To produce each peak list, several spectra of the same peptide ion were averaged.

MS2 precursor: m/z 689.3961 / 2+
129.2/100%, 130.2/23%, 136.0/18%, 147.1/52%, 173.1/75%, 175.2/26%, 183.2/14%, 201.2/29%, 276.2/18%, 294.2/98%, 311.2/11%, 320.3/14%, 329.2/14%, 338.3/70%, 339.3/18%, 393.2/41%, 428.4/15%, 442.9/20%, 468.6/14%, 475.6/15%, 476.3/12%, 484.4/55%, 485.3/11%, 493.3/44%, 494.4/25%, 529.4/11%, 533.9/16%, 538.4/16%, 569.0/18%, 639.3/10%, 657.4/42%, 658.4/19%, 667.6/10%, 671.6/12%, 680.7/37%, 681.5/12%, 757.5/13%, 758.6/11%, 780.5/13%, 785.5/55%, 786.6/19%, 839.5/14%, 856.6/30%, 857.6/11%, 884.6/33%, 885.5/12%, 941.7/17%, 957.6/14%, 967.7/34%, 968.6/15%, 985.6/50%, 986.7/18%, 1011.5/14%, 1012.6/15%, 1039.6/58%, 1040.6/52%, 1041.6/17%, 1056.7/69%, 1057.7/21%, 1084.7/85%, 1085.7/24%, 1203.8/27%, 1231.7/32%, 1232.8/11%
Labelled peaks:
* 147.1 = y_1+
* 294.2 = y_2+
* 393.2 = y_3+
* 494.4 = y_4+
* 428.4 = b_4+
* 529.4 = b_5+
* 657.4 = b_6+
* 329.2 = b_6++
* 785.5 = b_7+
* 884.6 = b_8+
* 442.9 = b_8++
* 985.6 = b_9+
* 493.3 = b_9++
* 1084.7 = b_10+
* 1231.7 = b_11+
* 276.2 = y_2-H2O+
* 639.3 = b_6-H2O+
* 957.6 = a_9+
* 129.2 = a_1+ or y_1-H2O+
* 680.7 = precursor-H2O++
* 658.4 = b_6+ isotope
* 786.6 = b_7+ isotope
* 885.5 = b_8+ isotope
* 986.7 = b_9+ isotope
* 1085.7 = b_10+ isotope
* 1232.8 = b_11+ isotope
Shortlist:
  RAVTTQQVTVFK (confidence 98%)
Chemical formula: C61H104N18O18; Matched intensity: 49%; Cleavages seen: 8 of 11

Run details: Sample origin: Zea mays. Peptide fragmentation: HCD. MS2 resolution: low (0.5 m/z tolerance).